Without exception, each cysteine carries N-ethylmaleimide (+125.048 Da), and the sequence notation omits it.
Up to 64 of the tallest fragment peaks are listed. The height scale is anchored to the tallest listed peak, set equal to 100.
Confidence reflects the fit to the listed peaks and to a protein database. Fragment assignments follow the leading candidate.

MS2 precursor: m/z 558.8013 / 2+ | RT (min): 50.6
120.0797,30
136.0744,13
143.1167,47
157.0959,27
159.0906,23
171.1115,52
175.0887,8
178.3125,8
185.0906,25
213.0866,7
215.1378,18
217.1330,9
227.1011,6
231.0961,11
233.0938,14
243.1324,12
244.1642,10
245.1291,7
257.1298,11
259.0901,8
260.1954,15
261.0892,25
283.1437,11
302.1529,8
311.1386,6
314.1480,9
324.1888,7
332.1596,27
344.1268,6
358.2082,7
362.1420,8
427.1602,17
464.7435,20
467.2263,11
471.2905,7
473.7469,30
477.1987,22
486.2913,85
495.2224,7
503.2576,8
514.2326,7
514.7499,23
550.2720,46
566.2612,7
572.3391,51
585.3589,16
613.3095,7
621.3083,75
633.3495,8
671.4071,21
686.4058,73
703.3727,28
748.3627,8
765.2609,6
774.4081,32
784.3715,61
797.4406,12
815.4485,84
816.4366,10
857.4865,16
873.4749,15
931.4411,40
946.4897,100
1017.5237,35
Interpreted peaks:
* 143.1167 = a2
* 171.1115 = b2
* 213.0866 = internal ET-H2O
* 215.1378 = internal EL-CO
* 227.1011 = internal PE
* 231.0961 = internal ET
* 233.0938 = internal ME-CO
* 243.1324 = internal EL
* 260.1954 = y2
* 261.0892 = internal ME
* 302.1529 = b3
* 464.7435 = y8-H2O++
* 473.7469 = y8++
* 486.2913 = y4
* 514.2326 = b5-H2O
* 585.3589 = y5
* 686.4058 = y6
* 797.4406 = y7-H2O
* 815.4485 = y7
* 946.4897 = y8
* 1017.5237 = y9
Sequence: VAMETVPELK
Confidence in the match: 0.99
Formula: C49H85N11O16S | Calculated mass: 1115.5896 Da | Mass error: -1.4 ppm | Intensity explained: 46% | Bonds covered: 7 of 9 | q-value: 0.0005 | Measured neutral mass: 1115.588 Da
Another precursor seems to contribute: EEWVTINPK/2 at m/z 558.29, with y2 244.1642, b2 259.0901, y3 358.2082, y4 471.2905, y5 572.3391, y6 671.4071, y7 857.4865

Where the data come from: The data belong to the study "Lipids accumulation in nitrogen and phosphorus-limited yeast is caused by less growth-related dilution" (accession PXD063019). Species listed for the study: Yarrowia lipolytica and Rhodotorula toruloides. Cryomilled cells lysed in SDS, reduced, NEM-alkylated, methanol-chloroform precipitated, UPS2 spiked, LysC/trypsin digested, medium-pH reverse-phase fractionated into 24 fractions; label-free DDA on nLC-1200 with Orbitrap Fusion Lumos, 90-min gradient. Experimental condition: strain: IFO0880; material: cells; method: label-free data-dependent acquisition, Orbitrap Fusion Lumos. Proteins were cut into peptides with trypsin. Ions fragmented via HCD.